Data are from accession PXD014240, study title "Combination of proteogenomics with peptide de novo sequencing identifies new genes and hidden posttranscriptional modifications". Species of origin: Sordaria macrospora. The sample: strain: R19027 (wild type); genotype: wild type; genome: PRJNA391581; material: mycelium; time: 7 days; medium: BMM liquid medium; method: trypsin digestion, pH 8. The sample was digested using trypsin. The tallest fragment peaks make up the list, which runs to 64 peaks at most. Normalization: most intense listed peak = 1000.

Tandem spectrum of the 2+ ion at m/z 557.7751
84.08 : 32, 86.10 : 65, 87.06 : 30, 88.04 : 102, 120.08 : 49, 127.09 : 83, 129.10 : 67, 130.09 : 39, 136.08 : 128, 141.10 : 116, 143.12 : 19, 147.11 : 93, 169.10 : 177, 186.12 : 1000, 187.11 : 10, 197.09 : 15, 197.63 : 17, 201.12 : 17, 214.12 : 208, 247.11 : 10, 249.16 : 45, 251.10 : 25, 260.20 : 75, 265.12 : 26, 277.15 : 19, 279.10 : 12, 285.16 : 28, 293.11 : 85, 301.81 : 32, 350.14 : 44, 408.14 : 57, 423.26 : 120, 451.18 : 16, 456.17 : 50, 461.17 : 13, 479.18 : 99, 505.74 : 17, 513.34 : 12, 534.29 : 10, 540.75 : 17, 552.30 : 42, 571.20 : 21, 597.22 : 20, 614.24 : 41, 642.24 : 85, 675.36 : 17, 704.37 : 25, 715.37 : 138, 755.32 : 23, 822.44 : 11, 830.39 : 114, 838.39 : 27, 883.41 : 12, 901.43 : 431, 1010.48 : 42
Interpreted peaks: 186.12 is a2; 901.43 is y7; 214.12 is b2; 715.37 is y5; 136.08 is imm(Y); 423.26 is y3; 830.39 is y6; 88.04 is imm(D); 479.18 is internal ADYE; 147.11 is y1; 293.11 is internal YE; 260.20 is y2; 129.10 is y1-18; 86.10 is imm(L/I); 408.14 is internal DYE; 456.17 is internal YEY; 249.16 is internal YL-28; 350.14 is internal ADY; 552.30 is y4; 130.09 is y1-17; 84.08 is imm(K-17); 87.06 is a1; 285.16 is b3; 265.12 is internal YE-28; 251.10 is internal DY-28; 571.20 is internal DYEY; 277.15 is internal YL; 197.09 is b2-17; 279.10 is internal DY; 883.41 is y7-18; 534.29 is y4-18
Shortlist:
1) NVADYEYLK (prob. 99%)
Modified residues: none
Molecular formula: C51H75N11O17
Monoisotopic mass: 1113.5342 Da
Precursor mass error: +1.3 ppm
Intensity explained: 78%
Backbone bonds with an ion: 7 of 8
From protein: P-loop containing nucleoside triphosphate hydrolase protein (SMACR_08099, A0A8S8ZKT5)
Position in protein: 347-355
Neutral mass: 1113.536 Da